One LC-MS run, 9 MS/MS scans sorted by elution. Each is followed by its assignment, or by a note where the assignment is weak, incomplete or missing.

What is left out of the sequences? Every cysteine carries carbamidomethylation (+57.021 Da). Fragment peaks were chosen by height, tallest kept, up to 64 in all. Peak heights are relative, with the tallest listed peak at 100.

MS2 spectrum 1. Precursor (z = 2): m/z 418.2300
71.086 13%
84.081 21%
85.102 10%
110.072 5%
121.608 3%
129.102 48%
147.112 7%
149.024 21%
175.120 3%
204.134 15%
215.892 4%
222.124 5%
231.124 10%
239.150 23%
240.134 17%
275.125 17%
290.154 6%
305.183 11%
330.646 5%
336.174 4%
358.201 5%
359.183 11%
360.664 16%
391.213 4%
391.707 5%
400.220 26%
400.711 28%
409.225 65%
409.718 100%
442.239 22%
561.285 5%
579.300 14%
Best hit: QKHHTGK
Confidence: good
PTMs: none; Backbone bonds with an ion: 5 of 6; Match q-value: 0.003
Matched peaks:
K-NH3 immonium 84.081
H immonium 110.072
y_1-H2O 129.102
y_1 147.112
y_2 204.134
b_2-H2O 239.150
b_2-NH3 240.134
HH internal 275.125
y_5(2+) 290.154
y_3 305.183
b_6-H2O(2+) 336.174
precursor-H2O(2+) 409.225
precursor-NH3(2+) 409.718
y_4 442.239
y_5-H2O 561.285
y_5 579.300

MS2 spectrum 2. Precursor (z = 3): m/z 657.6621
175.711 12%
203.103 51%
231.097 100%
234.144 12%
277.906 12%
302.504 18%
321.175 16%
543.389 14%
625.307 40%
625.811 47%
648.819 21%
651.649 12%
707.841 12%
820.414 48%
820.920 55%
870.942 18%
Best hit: TETPKTQEKENAGHVSSK
Confidence: good
PTMs: none; Backbone bonds with an ion: 5 of 17; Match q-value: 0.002
Matched peaks:
a_2 203.103
b_2 231.097
y_2 234.144
y_3 321.175
b_13(2+) 707.841
y_15(2+) 820.414
y_15(2+) 13C 820.920
y_16(2+) 870.942

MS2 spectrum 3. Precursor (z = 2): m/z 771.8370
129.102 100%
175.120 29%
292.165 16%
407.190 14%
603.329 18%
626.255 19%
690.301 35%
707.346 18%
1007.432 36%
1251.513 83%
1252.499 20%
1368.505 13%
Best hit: YKDECEDYHKR
Confidence: good
PTMs: only the fixed ones; Backbone bonds with an ion: 6 of 10; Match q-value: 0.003
Matched peaks:
y_1 175.120
b_2 292.165
b_3 407.190
y_4 603.329
y_9(2+) 626.255
y_10(2+) 690.301
y_7 1007.432
y_9 1251.513

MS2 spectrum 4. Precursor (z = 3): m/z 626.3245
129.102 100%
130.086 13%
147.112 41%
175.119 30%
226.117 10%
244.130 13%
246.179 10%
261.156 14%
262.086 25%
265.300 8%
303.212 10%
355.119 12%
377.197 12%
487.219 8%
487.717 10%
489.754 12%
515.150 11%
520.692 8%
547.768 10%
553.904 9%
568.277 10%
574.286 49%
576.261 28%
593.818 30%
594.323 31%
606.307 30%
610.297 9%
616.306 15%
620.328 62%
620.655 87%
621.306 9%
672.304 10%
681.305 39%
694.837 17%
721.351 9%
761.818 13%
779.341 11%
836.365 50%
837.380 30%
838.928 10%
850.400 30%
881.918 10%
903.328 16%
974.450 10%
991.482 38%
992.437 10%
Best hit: unassigned
A peptide near this m/z would explain some peaks: CGHCPAGYHGNGVSCSR (3+, m/z 625.92): y_1 175.119, b_3 355.119, b_4 515.150, y_7 779.341, y_8 836.365, b_8 903.328

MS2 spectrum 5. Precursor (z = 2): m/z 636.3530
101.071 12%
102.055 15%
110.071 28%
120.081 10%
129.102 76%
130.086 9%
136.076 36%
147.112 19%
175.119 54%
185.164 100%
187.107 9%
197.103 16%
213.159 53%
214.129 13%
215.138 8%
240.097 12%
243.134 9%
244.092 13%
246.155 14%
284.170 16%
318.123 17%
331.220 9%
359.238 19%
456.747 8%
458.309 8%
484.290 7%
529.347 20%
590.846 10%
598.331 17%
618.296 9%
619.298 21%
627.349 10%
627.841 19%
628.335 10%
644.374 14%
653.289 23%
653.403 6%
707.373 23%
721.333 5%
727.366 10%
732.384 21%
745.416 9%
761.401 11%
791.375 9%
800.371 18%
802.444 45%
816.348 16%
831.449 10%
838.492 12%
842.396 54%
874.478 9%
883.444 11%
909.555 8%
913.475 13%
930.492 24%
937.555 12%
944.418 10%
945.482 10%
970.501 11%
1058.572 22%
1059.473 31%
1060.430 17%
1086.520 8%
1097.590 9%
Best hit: VLEQGTDAVIAR
Confidence: firm
PTMs: none; Backbone bonds with an ion: 10 of 11; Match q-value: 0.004
Matched peaks:
Q immonium 101.071
E immonium 102.055
y_1 175.119
a_2 185.164
b_2 213.159
y_2 246.155
y_3 359.238
y_9-H2O(2+) 456.747
y_4 458.309
y_5 529.347
precursor-H2O(2+) 627.349
precursor-NH3(2+) 627.841
b_6 628.335
y_6 644.374
y_7 745.416
y_8 802.444
b_9 913.475
y_9 930.492
b_11 1097.590
Probable co-eluting peptide: GRLNVLANVCR (2+, m/z 636.35): b_2 214.129, y_5 619.298, y_6 732.384, y_7 831.449, b_8 838.492, b_9 937.555, y_9 1058.572

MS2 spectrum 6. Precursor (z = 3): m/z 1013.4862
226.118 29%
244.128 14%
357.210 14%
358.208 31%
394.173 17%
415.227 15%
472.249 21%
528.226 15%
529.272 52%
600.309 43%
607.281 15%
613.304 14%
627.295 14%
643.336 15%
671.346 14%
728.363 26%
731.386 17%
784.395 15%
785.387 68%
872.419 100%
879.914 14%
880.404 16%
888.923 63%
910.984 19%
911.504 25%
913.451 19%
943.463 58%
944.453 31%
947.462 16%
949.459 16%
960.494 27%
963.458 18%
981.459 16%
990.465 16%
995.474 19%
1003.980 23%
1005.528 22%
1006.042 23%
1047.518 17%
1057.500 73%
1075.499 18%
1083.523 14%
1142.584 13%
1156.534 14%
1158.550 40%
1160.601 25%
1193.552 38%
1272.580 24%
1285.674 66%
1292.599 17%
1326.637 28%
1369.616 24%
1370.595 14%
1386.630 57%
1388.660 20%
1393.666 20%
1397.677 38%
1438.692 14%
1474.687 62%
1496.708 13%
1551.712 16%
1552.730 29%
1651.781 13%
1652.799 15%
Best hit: none found
A peptide near this m/z would explain some peaks: DKITTATSAASLYDNVNNTNASGGAAGGGPGGK (3+, m/z 1013.15): b_2 244.128, y_4 358.208, y_5 415.227, y_6 472.249, y_7 529.272, y_8 600.309, y_9 671.346, y_11 785.387, y_12 872.419, y_13 943.463, b_10 960.494, y_14 1057.500, y_15 1158.550, y_17 1386.630

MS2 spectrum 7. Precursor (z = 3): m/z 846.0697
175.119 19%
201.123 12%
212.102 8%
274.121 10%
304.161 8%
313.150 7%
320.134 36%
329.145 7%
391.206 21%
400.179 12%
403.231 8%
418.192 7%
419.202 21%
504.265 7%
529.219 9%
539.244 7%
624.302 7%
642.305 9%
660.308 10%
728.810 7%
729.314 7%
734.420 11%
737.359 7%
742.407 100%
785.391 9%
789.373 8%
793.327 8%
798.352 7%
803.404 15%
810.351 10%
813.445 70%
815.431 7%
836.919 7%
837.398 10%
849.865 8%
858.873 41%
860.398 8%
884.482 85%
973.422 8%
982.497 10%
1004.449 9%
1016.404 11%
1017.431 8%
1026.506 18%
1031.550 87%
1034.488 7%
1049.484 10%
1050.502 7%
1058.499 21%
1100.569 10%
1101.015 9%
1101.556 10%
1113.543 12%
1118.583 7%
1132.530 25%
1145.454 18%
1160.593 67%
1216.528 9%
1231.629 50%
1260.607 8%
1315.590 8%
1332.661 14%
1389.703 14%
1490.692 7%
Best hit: unassigned

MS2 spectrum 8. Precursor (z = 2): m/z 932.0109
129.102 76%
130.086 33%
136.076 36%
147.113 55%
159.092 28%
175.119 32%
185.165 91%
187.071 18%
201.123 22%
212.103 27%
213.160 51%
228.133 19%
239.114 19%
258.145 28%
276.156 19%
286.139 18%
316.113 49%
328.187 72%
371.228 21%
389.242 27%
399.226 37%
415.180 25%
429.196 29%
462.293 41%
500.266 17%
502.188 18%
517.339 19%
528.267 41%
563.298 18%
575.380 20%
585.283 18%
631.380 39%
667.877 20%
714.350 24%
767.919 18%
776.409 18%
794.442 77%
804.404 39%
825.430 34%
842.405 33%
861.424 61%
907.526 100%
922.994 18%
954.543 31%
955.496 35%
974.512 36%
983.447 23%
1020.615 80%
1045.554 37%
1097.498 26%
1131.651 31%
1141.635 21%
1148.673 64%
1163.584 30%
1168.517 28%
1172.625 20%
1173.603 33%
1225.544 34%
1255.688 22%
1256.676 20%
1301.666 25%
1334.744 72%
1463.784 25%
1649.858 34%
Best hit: not identified
A peptide near this m/z would explain some peaks: HTGPGIMSMANAGPNTNGSQFFITTIK (3+, m/z 931.45): y_1 147.113, b_2 239.114, y_4 462.293, y_5 575.380, b_10 983.447, b_12 1168.517, b_13 1225.544

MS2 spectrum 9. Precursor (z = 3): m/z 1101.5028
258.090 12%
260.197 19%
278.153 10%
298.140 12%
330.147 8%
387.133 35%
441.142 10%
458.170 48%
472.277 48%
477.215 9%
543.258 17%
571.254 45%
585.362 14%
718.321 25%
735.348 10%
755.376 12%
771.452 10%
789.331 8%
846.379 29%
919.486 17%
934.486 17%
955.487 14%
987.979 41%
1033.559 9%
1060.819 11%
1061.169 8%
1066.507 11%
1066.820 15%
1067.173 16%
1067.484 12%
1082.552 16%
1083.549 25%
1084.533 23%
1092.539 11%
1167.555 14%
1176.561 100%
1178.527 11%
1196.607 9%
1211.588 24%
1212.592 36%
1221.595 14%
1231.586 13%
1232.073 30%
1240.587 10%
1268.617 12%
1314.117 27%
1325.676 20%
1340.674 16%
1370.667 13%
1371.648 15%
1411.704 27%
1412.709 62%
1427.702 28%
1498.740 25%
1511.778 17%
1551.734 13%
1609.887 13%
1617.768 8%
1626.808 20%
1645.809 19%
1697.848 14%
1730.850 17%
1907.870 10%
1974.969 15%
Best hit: none found
A peptide near this m/z would explain some peaks: KVPTMFASGSYVYGELPDLK (2+, m/z 1101.56): y_2 260.197, y_4 472.277, y_5 585.362, y_8 934.486, y_9 1033.559, y_12 1340.674, y_13 1427.702, y_14 1498.740, b_15 1617.768, y_15 1645.809, b_16 1730.850

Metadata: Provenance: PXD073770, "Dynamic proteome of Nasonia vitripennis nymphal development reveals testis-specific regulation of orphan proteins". The sample comes from Nasonia vitripennis. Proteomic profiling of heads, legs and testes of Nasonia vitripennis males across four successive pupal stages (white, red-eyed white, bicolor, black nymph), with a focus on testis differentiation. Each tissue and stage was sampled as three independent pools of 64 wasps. Proteins were proteolysed with trypsin. MS used: Q Exactive HF.